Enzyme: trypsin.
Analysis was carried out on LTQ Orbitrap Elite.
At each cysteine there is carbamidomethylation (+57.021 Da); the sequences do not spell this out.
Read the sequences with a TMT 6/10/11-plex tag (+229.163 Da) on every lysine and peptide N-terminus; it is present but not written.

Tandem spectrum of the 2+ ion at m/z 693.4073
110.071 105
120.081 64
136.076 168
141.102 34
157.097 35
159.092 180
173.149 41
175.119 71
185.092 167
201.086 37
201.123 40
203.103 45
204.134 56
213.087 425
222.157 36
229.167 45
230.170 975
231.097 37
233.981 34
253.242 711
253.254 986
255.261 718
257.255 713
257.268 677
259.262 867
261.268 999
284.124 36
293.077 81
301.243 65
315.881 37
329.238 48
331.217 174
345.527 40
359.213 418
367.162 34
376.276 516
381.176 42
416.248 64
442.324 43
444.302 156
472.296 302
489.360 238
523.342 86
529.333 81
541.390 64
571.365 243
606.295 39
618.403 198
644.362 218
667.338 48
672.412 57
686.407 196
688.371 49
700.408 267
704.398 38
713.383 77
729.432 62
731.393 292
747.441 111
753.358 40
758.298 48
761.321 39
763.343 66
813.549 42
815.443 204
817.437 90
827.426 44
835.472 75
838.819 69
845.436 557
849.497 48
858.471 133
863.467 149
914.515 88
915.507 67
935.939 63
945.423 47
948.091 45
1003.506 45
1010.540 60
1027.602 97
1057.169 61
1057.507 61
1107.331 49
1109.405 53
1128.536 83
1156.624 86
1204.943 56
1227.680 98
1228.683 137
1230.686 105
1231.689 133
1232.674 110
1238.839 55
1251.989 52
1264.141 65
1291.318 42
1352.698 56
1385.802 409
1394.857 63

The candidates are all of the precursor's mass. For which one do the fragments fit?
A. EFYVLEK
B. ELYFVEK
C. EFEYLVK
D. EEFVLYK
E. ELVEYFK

E, i.e. ELVEYFK.

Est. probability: 0.99
Annotated peaks:
230.170: tag ion
376.276: y1
359.213: b1
1385.802: prec
472.296: b2
700.408: b4
571.365: b3
815.443: y4
686.407: y3
331.217: a1
136.076: Y immonium
444.302: a2
863.467: b5
1027.602: y6
914.515: y5
523.342: y2
835.472: a5
120.081: F immonium
1010.540: b6
672.412: a4